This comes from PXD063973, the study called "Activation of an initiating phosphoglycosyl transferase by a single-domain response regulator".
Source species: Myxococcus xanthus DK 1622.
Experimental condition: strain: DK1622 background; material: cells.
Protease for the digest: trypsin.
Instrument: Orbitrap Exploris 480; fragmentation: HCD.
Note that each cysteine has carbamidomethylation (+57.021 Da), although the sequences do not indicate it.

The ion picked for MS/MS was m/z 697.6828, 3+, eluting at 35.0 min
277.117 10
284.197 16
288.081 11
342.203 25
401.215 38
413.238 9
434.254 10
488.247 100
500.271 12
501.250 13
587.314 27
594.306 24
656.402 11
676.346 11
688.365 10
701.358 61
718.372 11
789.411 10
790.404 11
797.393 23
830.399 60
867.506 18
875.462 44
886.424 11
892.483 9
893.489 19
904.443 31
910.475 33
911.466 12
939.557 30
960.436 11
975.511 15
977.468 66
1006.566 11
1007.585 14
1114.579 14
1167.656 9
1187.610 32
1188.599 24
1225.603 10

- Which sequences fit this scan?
  ALVESFAADPLFENVSPER (0.99)

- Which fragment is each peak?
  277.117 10 FE internal
284.197 16 b3
288.081 11 ?
342.203 25 LVE internal
401.215 38 y3
413.238 9 b4
434.254 10 ?
488.247 100 y4
500.271 12 b5
501.250 13 ?
587.314 27 y5
594.306 24 y10(2+)
656.402 11 ?
676.346 11 ?
688.365 10 ?
701.358 61 y6
718.372 11 b7
789.411 10 b8
790.404 11 ?
797.393 23 ?
830.399 60 y7
867.506 18 ?
875.462 44 ?
886.424 11 b9-18
892.483 9 ?
893.489 19 ?
904.443 31 b9
910.475 33 ?
911.466 12 ?
939.557 30 ?
960.436 11 y8-17
975.511 15 ?
977.468 66 y8
1006.566 11 ?
1007.585 14 ?
1114.579 14 b11
1167.656 9 ?
1187.610 32 y10
1188.599 24 ?
1225.603 10 ?